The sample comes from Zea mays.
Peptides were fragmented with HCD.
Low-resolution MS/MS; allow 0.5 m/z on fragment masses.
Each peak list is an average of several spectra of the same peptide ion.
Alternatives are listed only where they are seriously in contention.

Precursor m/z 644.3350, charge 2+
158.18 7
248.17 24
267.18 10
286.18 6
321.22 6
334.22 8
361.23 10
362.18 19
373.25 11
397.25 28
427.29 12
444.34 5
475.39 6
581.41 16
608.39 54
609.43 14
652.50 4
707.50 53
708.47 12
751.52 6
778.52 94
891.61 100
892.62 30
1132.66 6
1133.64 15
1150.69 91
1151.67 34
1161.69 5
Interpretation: HQMLAVAAAGYR
Confidence: 0.99
Modifications: none
Intensity explained: 87%
Order not shown by the fragments: Q2-M3, A8-R12
Peaks accounted for: 158.18 = y1-NH3 | 248.17 = b2-H2O | 321.22 = y2-NH3 | 397.25 = b3 | 581.41 = b5 | 608.39 = y6 | 609.43 = y6 isotope | 652.50 = a6 | 707.50 = y7 | 708.47 = y7 isotope | 751.52 = b7 | 778.52 = y8 | 891.61 = y9 | 892.62 = y9 isotope | 1132.66 = y11-H2O | 1133.64 = y11-NH3 | 1150.69 = y11 | 1151.67 = y11 isotope